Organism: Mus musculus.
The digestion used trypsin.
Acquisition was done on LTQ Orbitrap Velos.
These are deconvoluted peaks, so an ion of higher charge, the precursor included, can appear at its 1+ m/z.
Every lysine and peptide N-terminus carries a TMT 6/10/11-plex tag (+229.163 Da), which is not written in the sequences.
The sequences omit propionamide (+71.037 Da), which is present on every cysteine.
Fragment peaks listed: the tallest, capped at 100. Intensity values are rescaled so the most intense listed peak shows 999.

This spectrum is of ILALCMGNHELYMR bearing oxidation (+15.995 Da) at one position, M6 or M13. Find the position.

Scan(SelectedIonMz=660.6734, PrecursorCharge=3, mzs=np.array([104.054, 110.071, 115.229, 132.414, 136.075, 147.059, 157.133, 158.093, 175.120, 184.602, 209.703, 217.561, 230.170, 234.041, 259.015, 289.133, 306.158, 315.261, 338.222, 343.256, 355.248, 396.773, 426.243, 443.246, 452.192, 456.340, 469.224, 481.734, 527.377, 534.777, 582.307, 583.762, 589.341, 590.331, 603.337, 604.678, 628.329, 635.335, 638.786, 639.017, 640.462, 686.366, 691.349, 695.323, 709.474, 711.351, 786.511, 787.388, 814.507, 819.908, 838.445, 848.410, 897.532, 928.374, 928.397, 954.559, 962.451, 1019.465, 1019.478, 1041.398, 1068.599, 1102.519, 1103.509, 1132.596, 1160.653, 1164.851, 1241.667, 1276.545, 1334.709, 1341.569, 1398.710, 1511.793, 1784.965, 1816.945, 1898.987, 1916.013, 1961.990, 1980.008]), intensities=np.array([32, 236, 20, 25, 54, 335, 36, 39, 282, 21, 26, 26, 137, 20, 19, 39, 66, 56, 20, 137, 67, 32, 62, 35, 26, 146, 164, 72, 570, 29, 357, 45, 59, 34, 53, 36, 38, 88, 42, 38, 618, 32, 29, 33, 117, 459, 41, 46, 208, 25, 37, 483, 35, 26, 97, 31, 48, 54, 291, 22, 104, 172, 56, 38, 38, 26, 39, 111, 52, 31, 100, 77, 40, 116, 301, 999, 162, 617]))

Compatible with y4 at 582.307, y5 at 711.351 and y6 at 848.410: M6. Not compatible: M13. The modification is on M6: ILALCM(ox)GNHELYMR.

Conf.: almost certain, 99%
Ions assigned: 104.054 imm. M, 110.071 imm. H, 136.075 imm. Y, 158.093 y1-NH3, 175.120 y1, 230.170 cleaved tag, 289.133 y2-NH3, 306.158 y2, 315.261 a1, 343.256 b1, 456.340 b2, 469.224 y3, 481.734 y7²⁺, 527.377 b3, 582.307 y4, 583.762 y9²⁺, 635.335 b9²⁺, 640.462 b4, 691.349 b10-NH3²⁺, 711.351 y5, 786.511 a5, 814.507 b5, 848.410 y6, 962.451 y7, 1019.478 y8, 1102.519 y9-CH4SO, 1334.709 b10-CH4SO, 1398.710 b10, 1511.793 b11, 1980.008 precursor